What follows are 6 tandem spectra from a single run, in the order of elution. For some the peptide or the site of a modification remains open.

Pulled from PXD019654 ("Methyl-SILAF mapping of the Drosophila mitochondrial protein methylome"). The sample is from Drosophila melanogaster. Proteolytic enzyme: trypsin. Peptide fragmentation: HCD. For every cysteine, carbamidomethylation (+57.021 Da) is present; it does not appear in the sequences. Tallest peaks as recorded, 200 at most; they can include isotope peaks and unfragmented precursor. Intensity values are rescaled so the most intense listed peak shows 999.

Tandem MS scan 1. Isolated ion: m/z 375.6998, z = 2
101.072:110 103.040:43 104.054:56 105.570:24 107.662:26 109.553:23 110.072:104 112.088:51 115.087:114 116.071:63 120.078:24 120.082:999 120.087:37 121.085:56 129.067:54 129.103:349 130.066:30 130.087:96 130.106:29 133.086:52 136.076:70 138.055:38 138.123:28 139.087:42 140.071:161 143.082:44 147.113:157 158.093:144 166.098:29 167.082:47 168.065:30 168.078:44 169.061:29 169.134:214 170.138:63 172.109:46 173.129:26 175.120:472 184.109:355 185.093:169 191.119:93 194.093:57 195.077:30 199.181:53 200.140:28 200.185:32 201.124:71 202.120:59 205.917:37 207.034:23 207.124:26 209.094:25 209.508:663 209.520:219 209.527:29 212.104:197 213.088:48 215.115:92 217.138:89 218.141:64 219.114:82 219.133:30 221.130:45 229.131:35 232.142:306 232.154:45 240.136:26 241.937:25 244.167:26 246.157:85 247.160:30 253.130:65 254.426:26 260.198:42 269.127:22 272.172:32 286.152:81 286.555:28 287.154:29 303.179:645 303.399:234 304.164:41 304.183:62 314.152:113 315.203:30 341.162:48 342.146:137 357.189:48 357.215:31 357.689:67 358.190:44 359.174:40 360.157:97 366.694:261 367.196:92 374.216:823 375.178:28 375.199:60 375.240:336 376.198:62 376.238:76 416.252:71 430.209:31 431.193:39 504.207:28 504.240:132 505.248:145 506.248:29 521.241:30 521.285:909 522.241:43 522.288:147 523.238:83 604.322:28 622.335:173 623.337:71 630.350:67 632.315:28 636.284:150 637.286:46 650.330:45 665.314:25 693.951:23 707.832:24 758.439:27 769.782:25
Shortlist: {"QTFAAGR": "99%"}
From protein: AT02348p (UQCR-C2, Q9VV75); Position in protein: 202-208
Explained peaks: a1 at 101.07; imm. R-NH3 at 112.09; internal AA-CO at 115.09; imm. F at 120.08; imm. F iso1 at 121.09; internal AG at 129.07; internal AA at 143.08; y1-NH3 at 158.09; y1 at 175.12; internal FA-CO at 191.12; a2 at 202.12; b2-H2O at 212.10; b2-NH3 at 213.09; y2-NH3 at 215.12; internal FA at 219.11; y2 at 232.14; y3-NH3 at 286.15; y3-NH3 iso1 at 287.15; y3 at 303.18; y3 iso1 at 304.18; y4-NH3 at 357.19; b3-H2O at 359.17; b3-NH3 at 360.16; p-H2O²⁺ at 366.69; p-H2O²⁺ iso1 at 367.20; b4-H2O at 430.21; b4-NH3 at 431.19; y5 at 521.29; y5 iso1 at 522.29; y6-H2O at 604.32; y6 at 622.34; y6 iso1 at 623.34

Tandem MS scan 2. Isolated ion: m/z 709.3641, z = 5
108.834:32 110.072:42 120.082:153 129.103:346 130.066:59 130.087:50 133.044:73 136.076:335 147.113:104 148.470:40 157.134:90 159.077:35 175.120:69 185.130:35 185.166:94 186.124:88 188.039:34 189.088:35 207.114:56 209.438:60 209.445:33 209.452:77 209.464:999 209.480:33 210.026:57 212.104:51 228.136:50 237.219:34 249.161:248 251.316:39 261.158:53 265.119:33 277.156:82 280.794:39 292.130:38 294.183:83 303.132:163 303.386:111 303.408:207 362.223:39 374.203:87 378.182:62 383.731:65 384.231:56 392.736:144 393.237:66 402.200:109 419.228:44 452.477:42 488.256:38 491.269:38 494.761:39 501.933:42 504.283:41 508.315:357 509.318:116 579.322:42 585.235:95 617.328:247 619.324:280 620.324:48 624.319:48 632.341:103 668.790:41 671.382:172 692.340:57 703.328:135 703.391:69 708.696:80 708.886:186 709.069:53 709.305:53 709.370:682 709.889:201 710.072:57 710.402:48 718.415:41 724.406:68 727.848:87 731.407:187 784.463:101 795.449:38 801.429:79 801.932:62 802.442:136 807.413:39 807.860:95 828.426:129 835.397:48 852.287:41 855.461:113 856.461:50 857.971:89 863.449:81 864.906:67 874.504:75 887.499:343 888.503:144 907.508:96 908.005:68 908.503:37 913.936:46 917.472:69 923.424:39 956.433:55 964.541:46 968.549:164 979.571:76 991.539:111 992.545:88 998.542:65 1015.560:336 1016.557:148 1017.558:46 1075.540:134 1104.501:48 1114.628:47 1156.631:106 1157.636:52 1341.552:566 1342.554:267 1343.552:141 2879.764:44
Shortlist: {"AIYRDPFKPGKNDVIVLCDTYSADGKPTASNK selected as M+2": "99%"}
From protein: Glutamine synthetase 1, mitochondrial (Gs1, P20477); Position in protein: 119-150
Explained peaks: imm. F at 120.08; y1-H2O at 129.10; y1-NH3 at 130.09; imm. C(cam) at 133.04; imm. Y at 136.08; y1 at 147.11; a2 at 157.13; b2 at 185.13; y2 at 261.16; y4-NH3 at 402.20; y4 at 419.23; internal DPFK at 488.26; y10²⁺ at 494.76; y6 at 617.33; b5 at 619.32; b5 iso1 at 620.32; y14²⁺ at 727.85; b14²⁺ at 801.43; b14²⁺ iso1 at 801.93; y8 at 802.44; y15²⁺ at 807.86; b15²⁺ at 857.97; b7 at 863.45; b16²⁺ at 907.51; b16²⁺ iso1 at 908.01; b16²⁺ iso2 at 908.50; y17²⁺ at 913.94; y9 at 917.47; b8 at 991.54; b8 iso1 at 992.55; y11 at 1075.54

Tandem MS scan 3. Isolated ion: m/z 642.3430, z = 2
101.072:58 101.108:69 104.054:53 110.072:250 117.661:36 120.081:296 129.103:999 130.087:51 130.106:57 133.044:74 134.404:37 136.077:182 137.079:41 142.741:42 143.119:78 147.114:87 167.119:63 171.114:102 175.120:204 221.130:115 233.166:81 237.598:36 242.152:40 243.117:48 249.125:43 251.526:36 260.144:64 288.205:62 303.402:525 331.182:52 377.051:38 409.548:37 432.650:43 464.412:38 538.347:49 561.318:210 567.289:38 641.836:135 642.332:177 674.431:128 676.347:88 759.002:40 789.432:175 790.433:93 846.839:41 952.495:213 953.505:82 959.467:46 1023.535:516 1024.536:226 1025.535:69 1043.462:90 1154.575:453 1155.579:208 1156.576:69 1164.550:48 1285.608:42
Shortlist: {"KMAYLDCILR selected as M+1": "99%"}
From protein: CG16985 protein (BcDNA:RE30174, Q9VZZ6); Position in protein: 114-123
Explained peaks: a1 at 101.11; imm. M at 104.05; imm. C(cam) at 133.04; imm. Y at 136.08; imm. Y iso1 at 137.08; y1 at 175.12; b2-NH3 at 243.12; b2 at 260.14; y2 at 288.21; b3 at 331.18; y4 at 561.32; p²⁺ at 641.84; p²⁺ iso1 at 642.33; y5 at 676.35; y6 at 789.43; y6 iso1 at 790.43; y7 at 952.50; y7 iso1 at 953.51; y8 at 1023.54; y8 iso1 at 1024.54; y8 iso2 at 1025.54; y9 at 1154.58; y9 iso1 at 1155.58; y9 iso2 at 1156.58

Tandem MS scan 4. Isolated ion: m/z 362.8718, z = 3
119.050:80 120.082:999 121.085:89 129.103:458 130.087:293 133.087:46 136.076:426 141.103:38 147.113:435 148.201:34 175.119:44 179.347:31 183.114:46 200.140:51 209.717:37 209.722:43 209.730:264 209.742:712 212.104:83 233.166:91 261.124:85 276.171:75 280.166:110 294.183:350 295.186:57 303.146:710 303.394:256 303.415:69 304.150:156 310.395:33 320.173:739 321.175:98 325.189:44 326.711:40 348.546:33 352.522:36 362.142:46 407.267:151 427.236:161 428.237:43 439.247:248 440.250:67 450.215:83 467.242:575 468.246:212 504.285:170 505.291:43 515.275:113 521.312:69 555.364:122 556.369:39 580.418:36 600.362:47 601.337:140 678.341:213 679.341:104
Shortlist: {"YRFPNLFK selected as M+2": "99%"}
From protein: Short-chain dehydrogenase/reductase 3 (Ldsdh1, Q8SWZ9); Position in protein: 254-261
Explained peaks: imm. F at 120.08; imm. F iso1 at 121.09; y1-H2O at 129.10; y1-NH3 at 130.09; imm. Y at 136.08; y1 at 147.11; internal PN at 212.10; y2-H2O at 276.17; y2 at 294.18; y2 iso1 at 295.19; b2-NH3 at 303.15; b2-NH3 iso1 at 304.15; b2 at 320.17; b2 iso1 at 321.18; internal PNL at 325.19; y3 at 407.27; a3 at 439.25; a3 iso1 at 440.25; b3-NH3 at 450.22; b3 at 467.24; b3 iso1 at 468.25; y4-NH3 at 504.29; y4-NH3 iso1 at 505.29; internal RFPN at 515.28; y4 at 521.31; y5-NH3 at 601.34; b5 at 678.34; b5 iso1 at 679.34

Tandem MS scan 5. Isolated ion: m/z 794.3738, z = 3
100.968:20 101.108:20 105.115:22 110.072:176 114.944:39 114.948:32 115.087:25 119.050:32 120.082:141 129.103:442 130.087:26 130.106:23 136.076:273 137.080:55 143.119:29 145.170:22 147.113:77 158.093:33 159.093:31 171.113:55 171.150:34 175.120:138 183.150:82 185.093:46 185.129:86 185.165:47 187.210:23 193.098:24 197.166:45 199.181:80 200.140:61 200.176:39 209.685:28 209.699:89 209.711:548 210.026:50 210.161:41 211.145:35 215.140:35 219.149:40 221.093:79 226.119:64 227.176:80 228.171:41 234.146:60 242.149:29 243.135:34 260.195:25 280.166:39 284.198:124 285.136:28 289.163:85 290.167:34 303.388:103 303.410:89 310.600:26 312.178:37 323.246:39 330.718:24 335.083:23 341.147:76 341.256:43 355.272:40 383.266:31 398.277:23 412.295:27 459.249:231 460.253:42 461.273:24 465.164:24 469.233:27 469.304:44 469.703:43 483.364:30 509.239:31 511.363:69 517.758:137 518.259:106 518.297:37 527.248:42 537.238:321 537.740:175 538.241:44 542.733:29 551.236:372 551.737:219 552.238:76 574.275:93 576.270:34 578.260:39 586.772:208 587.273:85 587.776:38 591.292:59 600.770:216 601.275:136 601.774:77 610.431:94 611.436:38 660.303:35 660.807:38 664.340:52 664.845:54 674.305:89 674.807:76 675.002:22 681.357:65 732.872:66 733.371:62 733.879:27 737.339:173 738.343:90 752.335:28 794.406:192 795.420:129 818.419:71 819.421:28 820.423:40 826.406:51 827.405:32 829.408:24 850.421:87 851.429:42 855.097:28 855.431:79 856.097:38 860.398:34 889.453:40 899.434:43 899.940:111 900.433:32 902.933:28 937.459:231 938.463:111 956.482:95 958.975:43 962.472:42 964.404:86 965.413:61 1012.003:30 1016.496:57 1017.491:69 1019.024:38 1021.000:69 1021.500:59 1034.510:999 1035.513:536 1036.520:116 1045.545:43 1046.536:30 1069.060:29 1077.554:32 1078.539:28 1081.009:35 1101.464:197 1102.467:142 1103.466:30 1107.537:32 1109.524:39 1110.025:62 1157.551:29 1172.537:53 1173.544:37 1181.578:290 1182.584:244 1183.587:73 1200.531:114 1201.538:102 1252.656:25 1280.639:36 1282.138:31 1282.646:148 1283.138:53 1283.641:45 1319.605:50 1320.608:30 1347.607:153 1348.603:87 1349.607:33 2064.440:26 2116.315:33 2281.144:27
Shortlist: none found

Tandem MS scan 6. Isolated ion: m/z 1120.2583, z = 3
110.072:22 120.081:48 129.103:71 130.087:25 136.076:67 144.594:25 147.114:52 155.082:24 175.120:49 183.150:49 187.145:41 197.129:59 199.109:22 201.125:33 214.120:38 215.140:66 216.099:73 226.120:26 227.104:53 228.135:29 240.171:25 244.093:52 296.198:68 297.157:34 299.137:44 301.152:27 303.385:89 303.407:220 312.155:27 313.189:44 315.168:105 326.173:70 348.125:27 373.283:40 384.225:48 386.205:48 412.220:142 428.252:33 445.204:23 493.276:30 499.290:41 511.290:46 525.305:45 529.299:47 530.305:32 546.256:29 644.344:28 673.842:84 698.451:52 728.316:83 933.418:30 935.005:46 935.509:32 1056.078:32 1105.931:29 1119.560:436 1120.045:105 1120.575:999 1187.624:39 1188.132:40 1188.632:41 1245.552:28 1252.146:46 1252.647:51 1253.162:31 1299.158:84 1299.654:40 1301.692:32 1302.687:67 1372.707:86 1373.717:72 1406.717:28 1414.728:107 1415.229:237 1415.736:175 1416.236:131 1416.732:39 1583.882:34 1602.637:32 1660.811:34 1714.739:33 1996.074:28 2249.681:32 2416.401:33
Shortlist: {"LTVNTPEVETYVDAEIRPGVVCSEPLDILK selected as M+2": "90%"}
From protein: Gag protein (gag, O01350); Position in protein: 88-117
Explained peaks: y1-H2O at 129.10; y1-NH3 at 130.09; imm. Y at 136.08; y1 at 147.11; y3²⁺ at 187.15; b2-H2O at 197.13; b2 at 215.14; b3-H2O at 296.20; internal TVN-H2O at 297.16; internal TVN at 315.17; internal PEV at 326.17; y3 at 373.28; internal VNTP at 412.22; b4 at 428.25; b5-H2O at 511.29; b5 at 529.30; b5 iso1 at 530.31; y6 at 698.45; y21²⁺ at 1187.62; y21²⁺ iso1 at 1188.13; y21²⁺ iso2 at 1188.63; y22²⁺ at 1252.15; y22²⁺ iso1 at 1252.65; y23²⁺ at 1301.69; y25²⁺ at 1414.73; y25²⁺ iso1 at 1415.23; y25²⁺ iso2 at 1415.74; y25²⁺ iso3 at 1416.24